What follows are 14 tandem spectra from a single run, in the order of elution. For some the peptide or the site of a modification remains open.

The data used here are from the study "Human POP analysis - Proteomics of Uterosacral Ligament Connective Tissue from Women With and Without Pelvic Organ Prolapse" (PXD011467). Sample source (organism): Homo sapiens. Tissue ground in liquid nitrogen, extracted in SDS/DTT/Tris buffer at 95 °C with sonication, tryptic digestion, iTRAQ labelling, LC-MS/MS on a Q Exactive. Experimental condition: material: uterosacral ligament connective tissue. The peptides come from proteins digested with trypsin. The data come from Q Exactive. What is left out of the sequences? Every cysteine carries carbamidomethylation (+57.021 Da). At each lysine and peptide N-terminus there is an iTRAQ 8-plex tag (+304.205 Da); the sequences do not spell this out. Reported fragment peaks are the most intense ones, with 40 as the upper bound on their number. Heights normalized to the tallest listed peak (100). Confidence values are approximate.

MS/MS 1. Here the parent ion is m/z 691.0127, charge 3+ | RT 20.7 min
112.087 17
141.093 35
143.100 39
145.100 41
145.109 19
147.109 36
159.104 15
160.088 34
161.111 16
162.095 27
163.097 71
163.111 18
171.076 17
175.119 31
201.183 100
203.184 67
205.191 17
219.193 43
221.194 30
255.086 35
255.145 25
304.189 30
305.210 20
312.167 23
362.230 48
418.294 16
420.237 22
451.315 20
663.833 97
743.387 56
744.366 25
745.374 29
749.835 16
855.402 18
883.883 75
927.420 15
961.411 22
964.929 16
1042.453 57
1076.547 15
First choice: GPNGDAGRP[+15.9949]GEP[+15.9949]GLMGPR [0.30]
Interpreted peaks:
m/z 175.119: y1
m/z 743.387: y7
m/z 663.833: y13^2
m/z 855.402: y17^2
m/z 362.230: b1
m/z 745.374: b5
m/z 255.145: y2-NH3
m/z 312.167: y3-NH3
m/z 112.087: imm(R-NH3)
m/z 305.210: intact tag

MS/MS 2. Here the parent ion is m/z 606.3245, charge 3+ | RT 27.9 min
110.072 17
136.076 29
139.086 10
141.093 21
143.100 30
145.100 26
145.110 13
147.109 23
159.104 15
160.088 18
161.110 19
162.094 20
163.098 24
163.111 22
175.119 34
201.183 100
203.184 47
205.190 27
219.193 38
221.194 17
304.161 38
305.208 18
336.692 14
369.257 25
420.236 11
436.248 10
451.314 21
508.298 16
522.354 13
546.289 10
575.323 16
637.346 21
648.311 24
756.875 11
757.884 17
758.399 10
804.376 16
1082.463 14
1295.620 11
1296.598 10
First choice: MRPPAYCDAK [0.55]
Interpreted peaks:
m/z 451.314: y1
m/z 522.354: y2
m/z 436.248: b1
m/z 1295.620: b8
m/z 648.311: b8^2
m/z 575.323: b2-NH3
m/z 336.692: b3-NH3^2
m/z 136.076: imm(Y)

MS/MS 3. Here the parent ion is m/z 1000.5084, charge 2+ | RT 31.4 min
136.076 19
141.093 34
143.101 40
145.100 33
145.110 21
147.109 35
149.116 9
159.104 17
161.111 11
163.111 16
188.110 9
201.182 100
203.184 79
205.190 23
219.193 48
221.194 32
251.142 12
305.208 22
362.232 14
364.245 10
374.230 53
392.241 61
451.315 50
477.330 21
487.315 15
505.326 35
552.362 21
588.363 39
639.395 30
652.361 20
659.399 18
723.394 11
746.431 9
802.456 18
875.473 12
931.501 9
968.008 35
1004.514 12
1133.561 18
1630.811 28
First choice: SLM[+15.9949]ASEEEYSTK selected as M+1 [0.99]
Bond coverage: 9 of 11
Interpreted peaks:
m/z 451.315: y1
m/z 552.362: y2
m/z 639.395: y3
m/z 802.456: y4
m/z 931.501: y5
m/z 392.241: b1
m/z 505.326: b2
m/z 652.361: b3
m/z 723.394: b4
m/z 487.315: b2-H2O
m/z 588.363: b3-CH4SO
m/z 659.399: b4-CH4SO
m/z 746.431: b5-CH4SO
m/z 875.473: b6-CH4SO
m/z 1004.514: b7-CH4SO
m/z 1133.561: b8-CH4SO
m/z 364.245: a1
m/z 477.330: a2
m/z 968.008: prec-CH4SO^2
m/z 136.076: imm(Y)
m/z 305.208: intact tag

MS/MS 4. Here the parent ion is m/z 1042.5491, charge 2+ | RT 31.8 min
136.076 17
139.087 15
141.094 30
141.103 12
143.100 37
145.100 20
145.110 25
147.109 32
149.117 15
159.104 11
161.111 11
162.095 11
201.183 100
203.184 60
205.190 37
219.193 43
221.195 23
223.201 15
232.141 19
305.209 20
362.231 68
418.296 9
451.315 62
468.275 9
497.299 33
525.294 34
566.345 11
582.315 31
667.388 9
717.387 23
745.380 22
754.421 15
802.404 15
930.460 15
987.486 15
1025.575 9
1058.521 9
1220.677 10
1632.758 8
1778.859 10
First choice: GYGYGQGAGTLSTDK selected as M+1 [0.99]
Bond coverage: 12 of 14
Interpreted peaks:
m/z 451.315: y1
m/z 566.345: y2
m/z 667.388: y3
m/z 754.421: y4
m/z 1025.575: y7
m/z 362.231: b1
m/z 525.294: b2
m/z 582.315: b3
m/z 745.380: b4
m/z 802.404: b5
m/z 930.460: b6
m/z 987.486: b7
m/z 1058.521: b8
m/z 1632.758: b14
m/z 497.299: a2
m/z 717.387: a4
m/z 136.076: imm(Y)

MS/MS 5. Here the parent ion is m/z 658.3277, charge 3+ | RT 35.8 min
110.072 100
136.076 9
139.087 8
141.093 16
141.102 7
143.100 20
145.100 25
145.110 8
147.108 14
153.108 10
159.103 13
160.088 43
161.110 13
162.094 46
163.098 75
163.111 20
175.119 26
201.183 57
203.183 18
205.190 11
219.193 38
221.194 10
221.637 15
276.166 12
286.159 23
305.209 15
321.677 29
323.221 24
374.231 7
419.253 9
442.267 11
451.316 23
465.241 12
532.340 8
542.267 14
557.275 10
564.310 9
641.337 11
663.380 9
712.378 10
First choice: HEALENDFAVHETR selected as M+1 [0.95]
Bond coverage: 9 of 13
Interpreted peaks:
m/z 175.119: y1
m/z 276.166: y2
m/z 542.267: y4
m/z 641.337: y5
m/z 712.378: y6
m/z 442.267: b1
m/z 221.637: b1^2
m/z 286.159: b2^2
m/z 321.677: b3^2
m/z 557.275: b7^2
m/z 110.072: imm(H)
m/z 305.209: intact tag

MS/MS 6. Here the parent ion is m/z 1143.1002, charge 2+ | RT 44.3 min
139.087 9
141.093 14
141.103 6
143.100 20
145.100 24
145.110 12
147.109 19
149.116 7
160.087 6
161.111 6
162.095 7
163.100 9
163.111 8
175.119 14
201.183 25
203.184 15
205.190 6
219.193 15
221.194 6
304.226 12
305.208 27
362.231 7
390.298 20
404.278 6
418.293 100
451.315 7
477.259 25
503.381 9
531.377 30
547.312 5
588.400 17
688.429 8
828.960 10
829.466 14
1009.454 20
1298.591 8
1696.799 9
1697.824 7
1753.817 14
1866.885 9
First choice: LLGPSLTSTTPASSSSGSSSR selected as M+1 [0.90]
Bond coverage: 6 of 20
Interpreted peaks:
m/z 175.119: y1
m/z 1009.454: y11
m/z 1298.591: y14
m/z 1696.799: y18
m/z 1753.817: y19
m/z 1866.885: y20
m/z 418.293: b1
m/z 531.377: b2
m/z 588.400: b3
m/z 390.298: a1
m/z 503.381: a2

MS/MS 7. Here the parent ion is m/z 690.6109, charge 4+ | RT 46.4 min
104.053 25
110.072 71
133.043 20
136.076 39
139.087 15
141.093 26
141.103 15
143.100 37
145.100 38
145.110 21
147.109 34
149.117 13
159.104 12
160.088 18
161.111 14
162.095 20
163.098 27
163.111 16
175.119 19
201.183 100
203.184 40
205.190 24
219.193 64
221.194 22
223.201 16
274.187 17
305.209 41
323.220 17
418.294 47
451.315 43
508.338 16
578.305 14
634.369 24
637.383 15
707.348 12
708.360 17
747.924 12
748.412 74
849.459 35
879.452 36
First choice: ITDNMFCAGYKPDEGK selected as M+1 [0.99]
Bond coverage: 9 of 15
Interpreted peaks:
m/z 451.315: y1
m/z 508.338: y2
m/z 637.383: y3
m/z 849.459: y5
m/z 578.305: y10^3
m/z 418.294: b1
m/z 634.369: b3
m/z 748.412: b4
m/z 879.452: b5
m/z 104.053: imm(M)
m/z 133.043: imm(C(cam))
m/z 136.076: imm(Y)
m/z 305.209: intact tag

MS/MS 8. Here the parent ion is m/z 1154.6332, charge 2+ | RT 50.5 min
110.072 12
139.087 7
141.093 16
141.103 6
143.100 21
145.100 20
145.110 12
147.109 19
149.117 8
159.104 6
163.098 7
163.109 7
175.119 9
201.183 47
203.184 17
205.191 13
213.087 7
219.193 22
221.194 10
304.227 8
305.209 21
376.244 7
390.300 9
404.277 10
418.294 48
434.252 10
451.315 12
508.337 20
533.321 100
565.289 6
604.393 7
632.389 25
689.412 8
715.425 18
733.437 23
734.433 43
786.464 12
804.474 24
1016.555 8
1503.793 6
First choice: IDVTAPDVSIEEPEGK selected as M+1 [0.99]
Bond coverage: 9 of 15
Interpreted peaks:
m/z 451.315: y1
m/z 508.337: y2
m/z 734.433: y4
m/z 418.294: b1
m/z 533.321: b2
m/z 632.389: b3
m/z 733.437: b4
m/z 804.474: b5
m/z 1016.555: b7
m/z 715.425: b4-H2O
m/z 786.464: b5-H2O
m/z 390.300: a1
m/z 604.393: a3
m/z 213.087: internal PD
m/z 305.209: intact tag

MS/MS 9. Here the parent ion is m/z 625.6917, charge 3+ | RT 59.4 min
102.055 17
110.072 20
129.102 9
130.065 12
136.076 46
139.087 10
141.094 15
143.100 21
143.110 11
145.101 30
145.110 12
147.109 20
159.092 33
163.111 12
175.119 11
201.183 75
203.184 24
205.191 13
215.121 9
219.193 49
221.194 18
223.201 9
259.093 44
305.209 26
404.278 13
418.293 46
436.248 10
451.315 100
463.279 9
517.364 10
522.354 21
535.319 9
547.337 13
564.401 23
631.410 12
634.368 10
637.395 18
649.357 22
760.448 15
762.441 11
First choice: TGWISTSSIWK selected as M+1 [0.99]
Bond coverage: 5 of 10
Interpreted peaks:
m/z 451.315: y1
m/z 637.395: y2
m/z 463.279: b2
m/z 649.357: b3
m/z 762.441: b4
m/z 159.092: imm(W)
m/z 305.209: intact tag

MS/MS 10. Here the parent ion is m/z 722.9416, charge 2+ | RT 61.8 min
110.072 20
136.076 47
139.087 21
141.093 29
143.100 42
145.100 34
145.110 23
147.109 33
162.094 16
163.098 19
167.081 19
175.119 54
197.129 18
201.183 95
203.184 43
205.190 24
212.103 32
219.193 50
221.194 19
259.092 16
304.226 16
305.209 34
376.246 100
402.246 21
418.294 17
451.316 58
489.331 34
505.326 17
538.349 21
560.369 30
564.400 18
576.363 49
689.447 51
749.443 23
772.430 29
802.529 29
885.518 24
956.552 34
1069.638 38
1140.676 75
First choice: ALALGALQ[+0.9840]NIR [0.95]
Bond coverage: 6 of 10
Interpreted peaks:
m/z 175.119: y1
m/z 402.246: y3
m/z 772.430: y7
m/z 885.518: y8
m/z 956.552: y9
m/z 1069.638: y10
m/z 376.246: b1
m/z 489.331: b2
m/z 560.369: b3

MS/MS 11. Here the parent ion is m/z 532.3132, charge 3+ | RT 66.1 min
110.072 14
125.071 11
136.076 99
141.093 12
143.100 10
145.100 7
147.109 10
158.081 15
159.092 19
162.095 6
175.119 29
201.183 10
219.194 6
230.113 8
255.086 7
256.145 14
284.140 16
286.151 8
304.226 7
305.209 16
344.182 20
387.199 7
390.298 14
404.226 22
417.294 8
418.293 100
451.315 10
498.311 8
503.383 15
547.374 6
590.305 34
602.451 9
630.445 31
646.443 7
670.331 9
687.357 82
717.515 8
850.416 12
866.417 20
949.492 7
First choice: unidentified

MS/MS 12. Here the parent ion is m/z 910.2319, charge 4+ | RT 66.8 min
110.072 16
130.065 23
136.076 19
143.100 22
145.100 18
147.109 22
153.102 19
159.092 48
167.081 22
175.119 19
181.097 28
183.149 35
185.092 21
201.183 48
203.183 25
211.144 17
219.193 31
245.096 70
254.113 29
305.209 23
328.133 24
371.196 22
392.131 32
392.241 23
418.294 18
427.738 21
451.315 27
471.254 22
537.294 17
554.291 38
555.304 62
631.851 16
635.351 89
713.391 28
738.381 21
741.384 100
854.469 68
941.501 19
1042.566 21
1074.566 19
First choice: SYTLCEFAQEQEVNHREILREHLK [0.20]; LCGKMEPQDSSLEICVESLSSLLK selected as M+2 [0.05]; LCGKMEPQ[+0.9840]DSSLEICVESLSSLLK selected as M+1 [0.05]
Interpreted peaks (first sequence):
m/z 451.315: y1
m/z 392.241: b1
m/z 555.304: b2
m/z 537.294: b2-H2O
m/z 110.072: imm(H)
m/z 136.076: imm(Y)

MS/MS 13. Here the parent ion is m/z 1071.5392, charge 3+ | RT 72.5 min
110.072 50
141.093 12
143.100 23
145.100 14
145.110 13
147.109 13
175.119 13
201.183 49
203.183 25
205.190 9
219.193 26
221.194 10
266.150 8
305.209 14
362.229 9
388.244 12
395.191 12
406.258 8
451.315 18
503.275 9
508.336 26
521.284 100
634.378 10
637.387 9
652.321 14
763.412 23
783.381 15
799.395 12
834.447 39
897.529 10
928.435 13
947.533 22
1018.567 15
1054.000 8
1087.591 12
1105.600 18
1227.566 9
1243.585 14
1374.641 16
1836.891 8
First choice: SELEAIASPPAETHVFTVEDFDAFQR selected as M+2 [0.90]
Bond coverage: 11 of 25
Interpreted peaks:
m/z 175.119: y1
m/z 783.381: y6
m/z 1227.566: y10
m/z 1374.641: y11
m/z 521.284: b2
m/z 634.378: b3
m/z 763.412: b4
m/z 834.447: b5
m/z 947.533: b6
m/z 1018.567: b7
m/z 1105.600: b8
m/z 503.275: b2-H2O
m/z 1087.591: b8-H2O
m/z 266.150: internal PPA
m/z 395.191: internal PPAE
m/z 110.072: imm(H)

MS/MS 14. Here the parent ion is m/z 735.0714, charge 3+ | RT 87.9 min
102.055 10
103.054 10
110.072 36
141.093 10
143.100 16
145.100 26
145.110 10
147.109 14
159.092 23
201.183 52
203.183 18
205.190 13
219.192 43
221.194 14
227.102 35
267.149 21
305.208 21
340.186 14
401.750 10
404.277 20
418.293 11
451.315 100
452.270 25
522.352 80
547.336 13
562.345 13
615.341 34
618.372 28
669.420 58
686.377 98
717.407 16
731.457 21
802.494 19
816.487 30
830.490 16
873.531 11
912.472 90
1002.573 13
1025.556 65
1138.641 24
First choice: LEALAAEFSSNWQK selected as M+1 [0.98]
Bond coverage: 8 of 13
Interpreted peaks:
m/z 451.315: y1
m/z 418.293: b1
m/z 547.336: b2
m/z 618.372: b3
m/z 731.457: b4
m/z 802.494: b5
m/z 873.531: b6
m/z 1002.573: b7
m/z 562.345: y2-NH3
m/z 102.055: imm(E)
m/z 159.092: imm(W)
m/z 305.208: intact tag